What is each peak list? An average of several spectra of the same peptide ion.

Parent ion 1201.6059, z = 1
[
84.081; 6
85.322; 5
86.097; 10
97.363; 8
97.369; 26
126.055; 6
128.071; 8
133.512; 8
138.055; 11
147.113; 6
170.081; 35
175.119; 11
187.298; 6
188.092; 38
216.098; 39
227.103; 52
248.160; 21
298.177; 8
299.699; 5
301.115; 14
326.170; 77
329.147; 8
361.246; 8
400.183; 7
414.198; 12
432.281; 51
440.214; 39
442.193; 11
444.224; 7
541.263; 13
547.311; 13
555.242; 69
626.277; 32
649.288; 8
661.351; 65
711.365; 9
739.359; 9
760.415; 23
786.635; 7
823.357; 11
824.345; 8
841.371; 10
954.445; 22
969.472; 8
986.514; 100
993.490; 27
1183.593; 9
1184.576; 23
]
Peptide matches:
1) SQPEVNDAITK 0.99
Modified residues: none
Molecular formula: C50H84N14O20
Theoretical neutral mass: 1200.5986 Da
Peak assignments:
[
84.081; 6 = K-NH3 immonium
85.322; 5 = unknown
86.097; 10 = L/I immonium
97.363; 8 = unknown
97.369; 26 = unknown
126.055; 6 = unknown
128.071; 8 = unknown
133.512; 8 = unknown
138.055; 11 = unknown
147.113; 6 = y1
170.081; 35 = unknown
175.119; 11 = unknown
187.298; 6 = unknown
188.092; 38 = unknown
216.098; 39 = b2
227.103; 52 = internal-PE
248.160; 21 = y2
298.177; 8 = unknown
299.699; 5 = unknown
301.115; 14 = internal-NDA
326.170; 77 = internal-PEV
329.147; 8 = internal-VND
361.246; 8 = y3
400.183; 7 = internal-VNDA
414.198; 12 = a4
432.281; 51 = y4
440.214; 39 = internal-PEVN
442.193; 11 = b4
444.224; 7 = unknown
541.263; 13 = b5
547.311; 13 = y5
555.242; 69 = internal-PEVND
626.277; 32 = internal-PEVNDA
649.288; 8 = unknown
661.351; 65 = y6
711.365; 9 = unknown
739.359; 9 = unknown
760.415; 23 = y7
786.635; 7 = unknown
823.357; 11 = b8-H2O
824.345; 8 = b8-NH3
841.371; 10 = b8
954.445; 22 = b9
969.472; 8 = unknown
986.514; 100 = y9
993.490; 27 = unknown
1183.593; 9 = parent-H2O
1184.576; 23 = parent-NH3
]

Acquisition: The sample was taken from Escherichia coli. Fragmented using HCD.